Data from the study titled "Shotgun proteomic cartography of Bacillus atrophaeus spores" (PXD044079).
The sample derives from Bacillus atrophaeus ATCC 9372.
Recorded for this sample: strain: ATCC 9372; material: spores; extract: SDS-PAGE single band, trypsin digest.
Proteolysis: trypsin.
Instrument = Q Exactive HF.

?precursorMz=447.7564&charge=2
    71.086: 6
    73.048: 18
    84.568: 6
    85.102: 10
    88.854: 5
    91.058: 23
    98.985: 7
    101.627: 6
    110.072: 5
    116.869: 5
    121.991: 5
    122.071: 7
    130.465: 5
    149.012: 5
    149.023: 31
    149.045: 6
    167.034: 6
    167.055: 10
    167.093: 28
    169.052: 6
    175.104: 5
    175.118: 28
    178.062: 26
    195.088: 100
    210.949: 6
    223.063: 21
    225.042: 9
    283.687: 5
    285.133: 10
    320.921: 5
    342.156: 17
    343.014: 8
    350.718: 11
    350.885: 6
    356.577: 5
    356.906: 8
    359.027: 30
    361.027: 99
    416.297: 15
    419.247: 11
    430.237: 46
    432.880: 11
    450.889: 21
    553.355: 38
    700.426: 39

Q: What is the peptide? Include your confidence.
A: GHFHLKR, 0.99

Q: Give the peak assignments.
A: y(1)+ = 175.118; y(3)+ = 416.297; y(4)+ = 553.355; y(5)+ = 700.426; y(5)++ = 350.718; y(6)++ = 419.247; b(2)+ = 195.088; b(3)+ = 342.156; a(2)+ = 167.093; imm. H = 110.072

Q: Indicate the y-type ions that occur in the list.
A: y1, y3, y4, y5 and y6.